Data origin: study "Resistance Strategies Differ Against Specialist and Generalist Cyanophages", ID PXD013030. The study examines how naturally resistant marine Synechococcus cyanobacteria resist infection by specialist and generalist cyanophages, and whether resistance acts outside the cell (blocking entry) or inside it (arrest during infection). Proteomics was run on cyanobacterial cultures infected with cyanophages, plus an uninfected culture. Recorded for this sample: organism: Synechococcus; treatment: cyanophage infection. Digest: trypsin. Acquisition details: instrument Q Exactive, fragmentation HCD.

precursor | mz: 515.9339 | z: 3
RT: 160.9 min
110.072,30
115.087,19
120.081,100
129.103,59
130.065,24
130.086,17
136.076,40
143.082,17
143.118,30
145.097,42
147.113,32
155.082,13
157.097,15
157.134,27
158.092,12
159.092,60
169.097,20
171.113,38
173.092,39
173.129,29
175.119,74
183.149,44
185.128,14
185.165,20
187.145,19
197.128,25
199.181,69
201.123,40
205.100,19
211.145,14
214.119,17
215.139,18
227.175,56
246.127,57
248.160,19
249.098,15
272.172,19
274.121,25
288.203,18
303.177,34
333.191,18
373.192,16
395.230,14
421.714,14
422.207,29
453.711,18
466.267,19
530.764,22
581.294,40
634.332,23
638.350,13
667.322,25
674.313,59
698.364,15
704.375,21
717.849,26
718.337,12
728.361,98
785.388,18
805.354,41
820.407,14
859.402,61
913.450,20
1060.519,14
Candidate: C(+57.02)LVIFGASGDLTHR [low]; C(+57.02)IVIFGASGDLTHR [low]
Precursor neutral mass: 1544.780 Da
Ion assignments under the best match:
110.072,30 Imm-H
115.087,19 ?
120.081,100 Imm-F
129.103,59 ?
130.065,24 ?
130.086,17 ?
136.076,40 ?
143.082,17 ?
143.118,30 ?
145.097,42 ?
147.113,32 ?
155.082,13 ?
157.097,15 ?
157.134,27 ?
158.092,12 y_1-NH3
159.092,60 ?
169.097,20 ?
171.113,38 ?
173.092,39 ?
173.129,29 ?
175.119,74 y_1
183.149,44 ?
185.128,14 ?
185.165,20 ?
187.145,19 ?
197.128,25 ?
199.181,69 ?
201.123,40 ?
205.100,19 ?
211.145,14 ?
214.119,17 ?
215.139,18 ?
227.175,56 ?
246.127,57 a_2
248.160,19 ?
249.098,15 ?
272.172,19 ?
274.121,25 b_2
288.203,18 ?
303.177,34 ?
333.191,18 ?
373.192,16 b_3
395.230,14 ?
421.714,14 ?
422.207,29 ?
453.711,18 ?
466.267,19 ?
530.764,22 y_10^2
581.294,40 ?
634.332,23 ?
638.350,13 ?
667.322,25 ?
674.313,59 ?
698.364,15 y_6
704.375,21 ?
717.849,26 ?
718.337,12 ?
728.361,98 ?
785.388,18 y_7
805.354,41 ?
820.407,14 ?
859.402,61 ?
913.450,20 y_9
1060.519,14 y_10